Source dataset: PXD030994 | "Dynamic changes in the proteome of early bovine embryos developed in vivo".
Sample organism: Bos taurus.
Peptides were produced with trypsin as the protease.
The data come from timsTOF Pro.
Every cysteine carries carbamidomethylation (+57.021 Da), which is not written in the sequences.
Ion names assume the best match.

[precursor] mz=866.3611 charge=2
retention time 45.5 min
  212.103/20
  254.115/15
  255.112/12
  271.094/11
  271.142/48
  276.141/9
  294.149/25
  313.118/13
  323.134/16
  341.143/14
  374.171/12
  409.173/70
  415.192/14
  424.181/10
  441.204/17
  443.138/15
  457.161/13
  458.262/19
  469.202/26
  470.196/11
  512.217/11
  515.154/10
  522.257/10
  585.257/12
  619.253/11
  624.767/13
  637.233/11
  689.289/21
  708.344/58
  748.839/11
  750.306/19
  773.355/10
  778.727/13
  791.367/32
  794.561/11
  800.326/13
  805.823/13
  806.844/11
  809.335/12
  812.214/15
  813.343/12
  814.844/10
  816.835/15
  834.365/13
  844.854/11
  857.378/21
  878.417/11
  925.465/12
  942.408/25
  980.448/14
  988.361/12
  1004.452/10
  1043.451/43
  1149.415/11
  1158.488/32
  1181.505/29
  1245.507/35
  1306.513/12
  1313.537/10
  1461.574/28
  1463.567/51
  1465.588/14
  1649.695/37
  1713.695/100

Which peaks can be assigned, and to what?
ion	m/z
y2 +M(+15.99)K	294.149
y3 +D	409.173
y4 +L	522.257
y5 +W	708.344
y7 +SM(+15.99)	942.408
y8 +T	1043.451
y9 +D	1158.488
y10 +S	1245.507
y12 +SE	1461.574
y14²⁺ +GV	809.335
b3 +NGV	271.142
y4-CH4SO	458.262
y10-CH4SO	1181.505
y14-H2O²⁺	800.326
b3-NH3	254.115
b4-NH3	341.143
b5-H2O	469.202
b5-NH3	470.196
b12-NH3	1306.513
prec-CH4SO²⁺	834.365

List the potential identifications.
NGVSESDTSM(+15.99)WLDM(+15.99)K
Probability correct: 99%